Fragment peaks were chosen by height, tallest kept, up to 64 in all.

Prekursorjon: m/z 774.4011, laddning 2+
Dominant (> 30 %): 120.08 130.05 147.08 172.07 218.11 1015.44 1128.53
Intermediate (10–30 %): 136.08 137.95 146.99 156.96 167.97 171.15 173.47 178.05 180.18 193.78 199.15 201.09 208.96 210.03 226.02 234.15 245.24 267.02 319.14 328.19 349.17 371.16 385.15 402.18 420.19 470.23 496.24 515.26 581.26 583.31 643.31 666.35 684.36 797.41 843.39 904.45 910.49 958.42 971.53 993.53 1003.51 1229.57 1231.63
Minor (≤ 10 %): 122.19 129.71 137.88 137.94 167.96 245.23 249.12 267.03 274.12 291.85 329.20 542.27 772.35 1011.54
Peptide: VVEPGTDVLTYGVAQ
Assignment confidence: 99%
Other contenders: none found
Mods: none
Formula: C69H110N16O24
Theoretical neutral mass: 1546.7879 Da
Error: -0.2 ppm
Intensity explained: 37%
Bond coverage: 9 of 14
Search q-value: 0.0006
Residues whose order the peaks leave open: P4-T6, D7-V8, Y11-G12
Marked peaks:
y1-NH3	130.05
imm(Y)	136.08
y1	147.08
a2	171.15
b2	199.15
y2-NH3	201.09
y2	218.11
b3	328.19
PGTD internal	371.16
PGTDV internal	470.23
b6	583.31
b8	797.41
b9	910.49
b10-H2O	993.53
b10	1011.54
b12	1231.63

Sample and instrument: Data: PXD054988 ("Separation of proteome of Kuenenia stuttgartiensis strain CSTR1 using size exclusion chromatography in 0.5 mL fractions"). Sample: Candidatus Kuenenia stuttgartensis. Recorded for this sample: run type: fraction series; strain: CSTR1; material: cell extract; extract: size exclusion fraction F4 (0.5 mL); fraction: F4. The enzyme used for digestion was trypsin. MS instrument: Orbitrap Fusion | fragmentation: HCD.